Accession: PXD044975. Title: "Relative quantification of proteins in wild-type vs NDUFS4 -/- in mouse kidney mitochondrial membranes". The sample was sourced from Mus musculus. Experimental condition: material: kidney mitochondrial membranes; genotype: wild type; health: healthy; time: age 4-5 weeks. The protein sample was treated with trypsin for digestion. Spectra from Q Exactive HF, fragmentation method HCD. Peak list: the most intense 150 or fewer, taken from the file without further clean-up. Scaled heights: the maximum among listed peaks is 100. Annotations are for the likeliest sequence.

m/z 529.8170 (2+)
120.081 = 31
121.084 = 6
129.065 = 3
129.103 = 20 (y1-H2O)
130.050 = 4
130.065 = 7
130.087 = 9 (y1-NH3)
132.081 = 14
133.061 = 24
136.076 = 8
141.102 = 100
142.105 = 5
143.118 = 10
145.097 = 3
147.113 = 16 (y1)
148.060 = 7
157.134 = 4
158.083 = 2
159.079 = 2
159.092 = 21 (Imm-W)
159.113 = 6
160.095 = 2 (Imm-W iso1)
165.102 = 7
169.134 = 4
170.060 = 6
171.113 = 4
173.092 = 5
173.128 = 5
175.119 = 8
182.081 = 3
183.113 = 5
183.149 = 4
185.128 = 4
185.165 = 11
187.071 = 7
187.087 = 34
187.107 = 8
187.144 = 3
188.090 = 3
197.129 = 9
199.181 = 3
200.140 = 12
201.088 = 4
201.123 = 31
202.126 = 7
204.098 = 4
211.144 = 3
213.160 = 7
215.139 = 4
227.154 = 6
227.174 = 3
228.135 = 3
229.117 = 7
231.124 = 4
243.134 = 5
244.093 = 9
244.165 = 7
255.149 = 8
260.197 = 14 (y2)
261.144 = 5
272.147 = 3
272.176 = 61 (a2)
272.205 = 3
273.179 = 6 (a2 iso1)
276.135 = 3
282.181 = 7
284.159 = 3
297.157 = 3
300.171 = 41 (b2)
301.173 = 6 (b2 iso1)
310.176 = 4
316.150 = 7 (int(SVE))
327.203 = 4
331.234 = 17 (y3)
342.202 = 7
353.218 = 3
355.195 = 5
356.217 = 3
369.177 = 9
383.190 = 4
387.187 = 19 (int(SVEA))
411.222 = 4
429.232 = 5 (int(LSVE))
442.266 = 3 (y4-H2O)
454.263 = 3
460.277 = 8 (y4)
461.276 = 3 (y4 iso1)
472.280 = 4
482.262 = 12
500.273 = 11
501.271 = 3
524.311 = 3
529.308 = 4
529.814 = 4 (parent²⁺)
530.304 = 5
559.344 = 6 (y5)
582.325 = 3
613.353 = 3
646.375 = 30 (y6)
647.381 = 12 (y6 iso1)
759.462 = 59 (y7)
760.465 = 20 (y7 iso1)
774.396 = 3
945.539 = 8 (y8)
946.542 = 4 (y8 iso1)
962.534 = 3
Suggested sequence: LWLSVEALK (prob. 99%)
Modified residues: none
Formula: C51H83N11O13
Calculated monoisotopic mass: 1057.6172 Da
Share of listed intensity explained: 39%
Backbone bonds with an ion: 8 of 8
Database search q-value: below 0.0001
Source protein: MICOS complex subunit Mic60 (Immt, Q8CAQ8)
Species: Mus musculus
Termini: one end was not made by the enzyme